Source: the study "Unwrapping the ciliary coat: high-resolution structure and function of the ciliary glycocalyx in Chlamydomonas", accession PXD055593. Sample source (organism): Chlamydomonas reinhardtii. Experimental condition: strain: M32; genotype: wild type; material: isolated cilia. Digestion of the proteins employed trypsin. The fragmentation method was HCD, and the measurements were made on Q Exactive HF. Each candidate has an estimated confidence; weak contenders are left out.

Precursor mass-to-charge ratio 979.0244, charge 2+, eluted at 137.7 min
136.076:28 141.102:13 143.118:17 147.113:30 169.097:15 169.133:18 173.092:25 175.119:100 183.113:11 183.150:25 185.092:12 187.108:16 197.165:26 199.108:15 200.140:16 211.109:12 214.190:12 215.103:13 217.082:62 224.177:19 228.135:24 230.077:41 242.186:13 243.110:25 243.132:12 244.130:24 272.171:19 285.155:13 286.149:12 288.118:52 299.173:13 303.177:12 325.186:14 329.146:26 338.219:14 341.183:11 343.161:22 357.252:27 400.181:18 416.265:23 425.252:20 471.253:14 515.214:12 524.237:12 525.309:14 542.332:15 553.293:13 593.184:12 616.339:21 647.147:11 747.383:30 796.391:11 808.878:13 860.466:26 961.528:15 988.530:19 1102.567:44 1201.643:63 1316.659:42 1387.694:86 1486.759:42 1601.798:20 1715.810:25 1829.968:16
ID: KLNDVADVNQIMAEIQR, 0.90
PTMs: none | Molecular formula: C82H141N25O28S | Intensity explained: 58% | Bonds covered: 14 of 16 | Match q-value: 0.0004 | Measured neutral mass: 1956.034 Da
Labelled peaks:
- 175.119: y1
- 187.108: internal DV-28
- 200.140: internal LN-28
- 214.190: a2
- 215.103: internal DV
- 224.177: b2-18
- 228.135: internal LN
- 230.077: internal ND
- 242.186: b2
- 243.110: internal NQ
- 243.132: internal EI
- 286.149: y2-17
- 303.177: y2
- 329.146: internal NDV
- 338.219: b3-18
- 343.161: internal LND
- 400.181: internal NDVA
- 416.265: y3
- 471.253: b4
- 553.293: b5-17
- 616.339: y5
- 747.383: y6
- 860.466: y7
- 988.530: y8
- 1102.567: y9
- 1201.643: y10
- 1316.659: y11
- 1387.694: y12
- 1486.759: y13
- 1601.798: y14
- 1715.810: y15